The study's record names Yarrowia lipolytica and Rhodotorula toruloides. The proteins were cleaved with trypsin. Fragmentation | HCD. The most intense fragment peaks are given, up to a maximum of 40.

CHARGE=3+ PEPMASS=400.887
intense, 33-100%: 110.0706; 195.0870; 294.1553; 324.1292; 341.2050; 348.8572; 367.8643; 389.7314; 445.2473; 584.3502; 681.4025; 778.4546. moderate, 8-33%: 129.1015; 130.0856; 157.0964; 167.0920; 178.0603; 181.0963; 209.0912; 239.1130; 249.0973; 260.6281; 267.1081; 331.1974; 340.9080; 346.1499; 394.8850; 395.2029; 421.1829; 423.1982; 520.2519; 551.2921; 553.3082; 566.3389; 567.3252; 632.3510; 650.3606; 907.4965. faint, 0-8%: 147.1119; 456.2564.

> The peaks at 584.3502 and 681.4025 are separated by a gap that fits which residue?
The distance between the peaks is 97.0523, which fits the residue mass of proline (P), 97.0528.

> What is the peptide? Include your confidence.
VGHEPPPRPSK, 0.99

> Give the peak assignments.
110.0706  Imm-H
129.1015  a2
130.0856  y1-NH3
147.1119  y1
157.0964  b2
167.0920  GH-CO internal
195.0870  GH internal
239.1130  HE-CO internal
249.0973  HE-H2O internal
260.6281  b5^2
267.1081  HE internal
294.1553  b3
324.1292  GHE internal
331.1974  y3
341.2050  y6^2
348.8572  y9^3
367.8643  y10^3
389.7314  y7^2
394.8850  prec-H2O^3
395.2029  a4
421.1829  GHEP internal
423.1982  b4
445.2473  y8-H2O^2
520.2519  b5
551.2921  y10^2
566.3389  y5-H2O
567.3252  y5-NH3
584.3502  y5
632.3510  PPPRPS internal
681.4025  y6
778.4546  y7
907.4965  y8